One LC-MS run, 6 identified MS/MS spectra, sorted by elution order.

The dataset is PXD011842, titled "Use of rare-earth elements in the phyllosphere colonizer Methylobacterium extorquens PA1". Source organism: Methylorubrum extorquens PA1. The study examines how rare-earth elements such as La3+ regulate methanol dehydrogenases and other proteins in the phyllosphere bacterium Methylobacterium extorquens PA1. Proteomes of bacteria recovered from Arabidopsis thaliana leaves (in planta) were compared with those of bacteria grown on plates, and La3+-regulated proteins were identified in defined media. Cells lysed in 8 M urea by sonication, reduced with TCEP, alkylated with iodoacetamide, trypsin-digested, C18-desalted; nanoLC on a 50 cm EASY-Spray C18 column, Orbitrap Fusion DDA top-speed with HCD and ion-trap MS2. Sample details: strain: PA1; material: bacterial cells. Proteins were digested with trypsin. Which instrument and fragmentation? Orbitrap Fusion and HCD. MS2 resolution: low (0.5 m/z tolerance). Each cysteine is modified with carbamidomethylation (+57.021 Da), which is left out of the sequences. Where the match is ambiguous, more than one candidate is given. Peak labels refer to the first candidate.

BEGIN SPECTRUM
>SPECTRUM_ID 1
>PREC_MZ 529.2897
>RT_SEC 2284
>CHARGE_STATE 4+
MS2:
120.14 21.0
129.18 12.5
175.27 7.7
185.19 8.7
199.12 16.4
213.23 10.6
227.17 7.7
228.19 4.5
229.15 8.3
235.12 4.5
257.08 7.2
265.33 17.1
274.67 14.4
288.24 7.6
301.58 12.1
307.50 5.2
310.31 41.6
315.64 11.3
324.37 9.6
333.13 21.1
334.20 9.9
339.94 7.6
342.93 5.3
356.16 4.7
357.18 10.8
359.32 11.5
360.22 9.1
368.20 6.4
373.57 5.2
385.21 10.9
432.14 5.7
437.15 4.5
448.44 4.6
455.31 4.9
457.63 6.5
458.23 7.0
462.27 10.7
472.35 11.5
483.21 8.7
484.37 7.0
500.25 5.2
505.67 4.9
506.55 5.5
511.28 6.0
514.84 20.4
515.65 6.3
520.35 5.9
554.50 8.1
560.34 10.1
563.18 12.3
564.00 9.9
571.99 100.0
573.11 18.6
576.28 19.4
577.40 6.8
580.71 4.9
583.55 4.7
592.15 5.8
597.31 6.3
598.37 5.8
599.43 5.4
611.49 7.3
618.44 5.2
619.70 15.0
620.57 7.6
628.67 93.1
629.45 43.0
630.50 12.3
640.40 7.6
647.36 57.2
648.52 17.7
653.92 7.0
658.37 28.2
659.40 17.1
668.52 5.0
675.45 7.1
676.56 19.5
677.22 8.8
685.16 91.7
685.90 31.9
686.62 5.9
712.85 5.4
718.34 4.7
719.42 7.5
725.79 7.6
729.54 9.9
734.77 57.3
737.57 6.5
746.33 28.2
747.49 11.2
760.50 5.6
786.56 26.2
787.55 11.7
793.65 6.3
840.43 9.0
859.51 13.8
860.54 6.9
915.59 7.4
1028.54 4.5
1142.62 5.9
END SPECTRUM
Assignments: 175.27 y(1) +R, 333.13 y(3) +GT, 265.33 y(5)^2 +PV, 658.37 y(6) +E, 786.56 y(7) +K, 1028.54 y(9) +NQ, 514.84 y(9)^2, 1142.62 y(10) +N, 571.99 y(10)^2, 628.67 y(11)^2 +I, 685.16 y(12)^2 +L, 734.77 y(13)^2 +V, 576.28 b(5), 647.36 b(6) +A, 324.37 b(6)^2, 746.33 b(7) +V, 859.51 b(8) +L, 511.28 y(5)-18, 640.40 y(6)-18, 235.12 a(2), 120.14 imm. F, 577.40 b(5)+i, 648.52 b(6)+i, 747.49 b(7)+i, 787.55 y(7)+i, 860.54 b(8)+i
Assignment: FDKNAAVLINNQKEPVGTR
ID confidence: confident, 99%
Next best: -

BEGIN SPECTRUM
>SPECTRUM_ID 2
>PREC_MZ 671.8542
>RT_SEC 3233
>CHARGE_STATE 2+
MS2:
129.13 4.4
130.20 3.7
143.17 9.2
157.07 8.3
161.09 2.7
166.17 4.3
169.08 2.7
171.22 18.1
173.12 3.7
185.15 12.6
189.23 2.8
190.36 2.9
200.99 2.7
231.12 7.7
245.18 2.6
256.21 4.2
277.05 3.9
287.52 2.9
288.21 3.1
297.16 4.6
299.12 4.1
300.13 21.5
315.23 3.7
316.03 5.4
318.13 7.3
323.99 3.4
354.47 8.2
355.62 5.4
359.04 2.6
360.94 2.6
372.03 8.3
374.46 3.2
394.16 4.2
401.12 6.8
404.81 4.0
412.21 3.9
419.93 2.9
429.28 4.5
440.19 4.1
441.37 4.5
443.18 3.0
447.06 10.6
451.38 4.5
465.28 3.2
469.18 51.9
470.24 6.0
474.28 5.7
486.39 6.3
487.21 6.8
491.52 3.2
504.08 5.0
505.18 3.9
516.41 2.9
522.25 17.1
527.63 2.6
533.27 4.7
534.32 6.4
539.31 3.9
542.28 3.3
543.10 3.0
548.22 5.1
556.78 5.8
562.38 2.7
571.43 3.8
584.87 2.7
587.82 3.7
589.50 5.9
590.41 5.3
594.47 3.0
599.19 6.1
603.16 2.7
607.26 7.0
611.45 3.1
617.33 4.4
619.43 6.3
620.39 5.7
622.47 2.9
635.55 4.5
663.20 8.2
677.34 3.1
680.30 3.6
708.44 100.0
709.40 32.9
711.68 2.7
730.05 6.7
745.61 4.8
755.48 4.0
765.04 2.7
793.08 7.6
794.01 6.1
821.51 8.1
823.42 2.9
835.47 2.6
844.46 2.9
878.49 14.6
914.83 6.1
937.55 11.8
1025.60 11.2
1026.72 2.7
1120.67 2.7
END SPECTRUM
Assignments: 315.23 y(3) +PAK, 372.03 y(4) +G, 469.18 y(5) +P, 611.45 y(7) +AA, 708.44 y(8) +P, 821.51 y(9) +I, 878.49 y(10) +G, 1025.60 y(11) +F, 318.13 b(3) +STE, 465.28 b(4) +F, 522.25 b(5) +G, 129.13 y(1)-18, 297.16 y(3)-18, 171.22 b(2)-18, 300.13 b(3)-18, 447.06 b(4)-18, 617.33 b(6)-18, 161.09 a(2), 470.24 y(5)+i, 709.40 y(8)+i, 1026.72 y(11)+i
Assignment: STEFGIPAAPGPAK
ID confidence: confident, 99%
Next best: -

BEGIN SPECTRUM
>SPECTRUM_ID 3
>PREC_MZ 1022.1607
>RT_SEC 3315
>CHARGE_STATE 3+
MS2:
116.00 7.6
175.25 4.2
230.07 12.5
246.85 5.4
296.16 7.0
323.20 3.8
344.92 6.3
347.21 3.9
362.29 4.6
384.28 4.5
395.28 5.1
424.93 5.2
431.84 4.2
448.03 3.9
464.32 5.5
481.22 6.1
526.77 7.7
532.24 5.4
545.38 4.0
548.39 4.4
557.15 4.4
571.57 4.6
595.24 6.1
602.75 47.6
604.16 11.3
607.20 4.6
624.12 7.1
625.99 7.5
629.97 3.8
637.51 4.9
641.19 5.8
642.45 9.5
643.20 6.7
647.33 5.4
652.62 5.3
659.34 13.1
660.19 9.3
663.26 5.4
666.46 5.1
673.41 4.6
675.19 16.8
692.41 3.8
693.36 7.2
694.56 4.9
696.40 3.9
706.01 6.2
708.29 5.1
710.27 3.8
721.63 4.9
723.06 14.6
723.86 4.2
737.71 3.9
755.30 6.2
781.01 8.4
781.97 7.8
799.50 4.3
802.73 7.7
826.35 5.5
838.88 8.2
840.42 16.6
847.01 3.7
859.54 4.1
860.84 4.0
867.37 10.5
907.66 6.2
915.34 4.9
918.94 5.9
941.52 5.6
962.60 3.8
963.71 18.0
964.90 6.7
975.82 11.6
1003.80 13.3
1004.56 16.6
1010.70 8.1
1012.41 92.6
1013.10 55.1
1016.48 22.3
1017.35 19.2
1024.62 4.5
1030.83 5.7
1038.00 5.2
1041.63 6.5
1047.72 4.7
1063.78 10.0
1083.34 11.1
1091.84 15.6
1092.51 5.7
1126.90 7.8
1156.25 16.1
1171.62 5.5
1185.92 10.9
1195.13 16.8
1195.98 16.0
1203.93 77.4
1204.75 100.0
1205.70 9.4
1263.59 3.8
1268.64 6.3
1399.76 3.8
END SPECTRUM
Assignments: 175.25 y(1) +R, 602.75 y(10)^2, 723.06 y(12)^2 +IK, 963.71 y(17)^2, 1012.41 y(18)^2 +P, 675.19 y(18)^3, 1203.93 y(23)^2, 659.34 b(6), 941.52 b(10), 641.19 b(6)-18, 867.37 b(18)^2 or b(9)-17, 1016.48 p-18^3
Assignment: ADDNDQPGAGTPPPATDIKPVSITDEMRR
ID confidence: probable, 90%
Next best: -

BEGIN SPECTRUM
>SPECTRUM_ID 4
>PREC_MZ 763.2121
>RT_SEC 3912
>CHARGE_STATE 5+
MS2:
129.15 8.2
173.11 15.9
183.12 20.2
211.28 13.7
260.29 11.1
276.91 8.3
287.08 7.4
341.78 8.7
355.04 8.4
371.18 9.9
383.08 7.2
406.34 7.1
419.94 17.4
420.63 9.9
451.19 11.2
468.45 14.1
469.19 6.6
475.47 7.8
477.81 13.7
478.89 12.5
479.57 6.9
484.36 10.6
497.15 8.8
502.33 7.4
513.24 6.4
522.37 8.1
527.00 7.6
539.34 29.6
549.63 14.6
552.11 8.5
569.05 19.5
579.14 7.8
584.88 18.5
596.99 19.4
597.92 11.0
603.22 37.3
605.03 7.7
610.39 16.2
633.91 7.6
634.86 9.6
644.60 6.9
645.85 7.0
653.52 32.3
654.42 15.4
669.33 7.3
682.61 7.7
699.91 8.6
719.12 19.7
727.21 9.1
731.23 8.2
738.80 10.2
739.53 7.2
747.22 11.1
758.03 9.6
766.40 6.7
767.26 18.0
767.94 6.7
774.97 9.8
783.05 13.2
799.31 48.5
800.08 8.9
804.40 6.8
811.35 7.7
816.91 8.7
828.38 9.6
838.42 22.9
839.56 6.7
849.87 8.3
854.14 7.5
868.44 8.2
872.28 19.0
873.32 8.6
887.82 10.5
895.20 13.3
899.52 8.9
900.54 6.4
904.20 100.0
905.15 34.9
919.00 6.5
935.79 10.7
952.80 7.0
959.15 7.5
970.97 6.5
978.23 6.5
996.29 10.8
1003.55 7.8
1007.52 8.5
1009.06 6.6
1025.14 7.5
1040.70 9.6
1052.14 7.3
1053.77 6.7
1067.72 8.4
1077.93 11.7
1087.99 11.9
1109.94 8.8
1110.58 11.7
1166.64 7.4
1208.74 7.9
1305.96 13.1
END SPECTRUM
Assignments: 260.29 y(2) +LK, 838.42 y(7), 419.94 y(7)^2, 527.00 y(9)^2 +TI, 1208.74 y(11) +VG, 605.03 y(11)^2, 1305.96 y(12) +P, 653.52 y(12)^2, 799.31 y(15)^2 +GSM(ox), 904.20 y(17)^2 +PI, 355.04 b(4), 1067.72 b(11), 1003.55 b(21)^2, 129.15 y(1)-18, 371.18 y(3)-18, 183.12 b(2)-18, 173.11 a(2), 839.56 y(7)+i
Assignment: LSPGDKVIAGESVDVKPGNAAPIGSM(ox)PVGTIVHNVELK
ID confidence: probable, 90%
Next best: -

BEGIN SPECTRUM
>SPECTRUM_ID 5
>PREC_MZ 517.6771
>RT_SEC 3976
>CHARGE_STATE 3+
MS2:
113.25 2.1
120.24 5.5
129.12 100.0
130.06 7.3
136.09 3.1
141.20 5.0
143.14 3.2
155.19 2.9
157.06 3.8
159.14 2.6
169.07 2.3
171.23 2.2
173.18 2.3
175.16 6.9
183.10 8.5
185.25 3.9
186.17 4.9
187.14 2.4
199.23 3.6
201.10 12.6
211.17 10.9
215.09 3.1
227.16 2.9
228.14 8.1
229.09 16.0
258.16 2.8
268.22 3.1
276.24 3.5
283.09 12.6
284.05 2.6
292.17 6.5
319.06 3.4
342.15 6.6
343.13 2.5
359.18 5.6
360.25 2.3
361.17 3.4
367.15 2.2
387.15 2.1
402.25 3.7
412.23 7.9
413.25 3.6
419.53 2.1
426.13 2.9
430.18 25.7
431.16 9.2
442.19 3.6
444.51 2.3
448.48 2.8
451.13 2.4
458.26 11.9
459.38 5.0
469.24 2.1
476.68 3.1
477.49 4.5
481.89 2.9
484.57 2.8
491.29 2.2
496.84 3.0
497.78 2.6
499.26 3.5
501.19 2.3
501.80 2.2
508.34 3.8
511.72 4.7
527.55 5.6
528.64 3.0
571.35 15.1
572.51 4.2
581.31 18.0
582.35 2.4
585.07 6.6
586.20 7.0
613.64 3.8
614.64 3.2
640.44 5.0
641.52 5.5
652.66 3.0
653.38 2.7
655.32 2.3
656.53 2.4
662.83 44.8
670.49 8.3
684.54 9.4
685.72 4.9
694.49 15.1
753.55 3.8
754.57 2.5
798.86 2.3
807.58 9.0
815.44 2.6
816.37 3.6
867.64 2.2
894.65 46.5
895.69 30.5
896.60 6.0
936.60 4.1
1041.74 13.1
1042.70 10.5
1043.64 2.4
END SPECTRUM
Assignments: 175.16 y(1) +R, 359.18 y(3) +AL, 458.26 y(4) +V, 571.35 y(5) +L, 684.54 y(6) +L, 894.65 y(8) +PL, 1041.74 y(9) +F, 662.83 y(12)^2 +PGK, 228.14 b(2) +VK, 867.64 b(8), 211.17 b(2)-17, 640.44 b(6)-17, 459.38 y(4)+i, 572.51 y(5)+i, 685.72 y(6)+i, 895.69 y(8)+i, 1042.70 y(9)+i
Assignment: VKPGKFPLLLVALR
ID confidence: confident, 99%
Next best: -

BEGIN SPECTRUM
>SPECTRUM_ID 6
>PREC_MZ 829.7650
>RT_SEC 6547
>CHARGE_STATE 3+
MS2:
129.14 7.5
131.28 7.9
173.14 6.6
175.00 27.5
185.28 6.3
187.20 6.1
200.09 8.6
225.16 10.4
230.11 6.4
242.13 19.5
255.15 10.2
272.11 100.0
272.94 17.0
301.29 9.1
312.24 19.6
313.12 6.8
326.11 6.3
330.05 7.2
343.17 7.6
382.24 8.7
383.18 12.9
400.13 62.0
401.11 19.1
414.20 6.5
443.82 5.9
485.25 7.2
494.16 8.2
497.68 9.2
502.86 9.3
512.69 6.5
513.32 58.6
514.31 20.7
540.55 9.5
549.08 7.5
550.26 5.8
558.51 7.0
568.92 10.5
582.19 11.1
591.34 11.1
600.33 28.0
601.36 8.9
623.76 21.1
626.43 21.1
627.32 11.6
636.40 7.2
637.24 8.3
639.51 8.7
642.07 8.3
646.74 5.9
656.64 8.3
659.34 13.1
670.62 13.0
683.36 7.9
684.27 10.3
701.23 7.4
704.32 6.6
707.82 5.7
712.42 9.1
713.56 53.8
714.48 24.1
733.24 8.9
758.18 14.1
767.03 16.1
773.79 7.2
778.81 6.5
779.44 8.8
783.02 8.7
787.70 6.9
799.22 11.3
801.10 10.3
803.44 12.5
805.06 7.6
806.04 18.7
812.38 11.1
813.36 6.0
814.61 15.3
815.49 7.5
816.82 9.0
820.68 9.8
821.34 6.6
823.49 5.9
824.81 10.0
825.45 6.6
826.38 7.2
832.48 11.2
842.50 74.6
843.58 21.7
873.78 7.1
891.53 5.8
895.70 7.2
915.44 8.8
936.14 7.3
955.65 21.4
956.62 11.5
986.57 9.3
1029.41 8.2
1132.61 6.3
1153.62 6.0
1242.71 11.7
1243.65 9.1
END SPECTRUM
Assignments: 175.00 y(1) +R, 272.11 y(2) +P, 400.13 y(3) +Q, 513.32 y(4) +L, 626.43 y(5) +I, 713.56 y(6) +S, 842.50 y(7) +E, 955.65 y(8) +I, 1242.71 y(11) +ADT, 242.13 b(2) +LQ, 343.17 b(3) +T, 600.33 b(5) +QE, 701.23 b(6) +T, 832.48 b(7) +M, 1132.61 b(10) +TAQ, 767.03 b(14)^2, 823.49 b(15)^2 +I, 255.15 y(2)-17, 382.24 y(3)-18, 383.18 y(3)-17, 825.45 y(7)-17, 1153.62 y(10)-18, 225.16 b(2)-17, 326.11 b(3)-17, 683.36 b(6)-18, 684.27 b(6)-17, 915.44 b(8)-18, 986.57 b(9)-18, 401.11 y(3)+i, 514.31 y(4)+i, 601.36 b(5)+i, 714.48 y(6)+i, 843.58 y(7)+i, 956.62 y(8)+i, 1243.65 y(11)+i
Assignment: LQTQETMTAQIADTIESILQPR
ID confidence: confident, 99%
Next best: -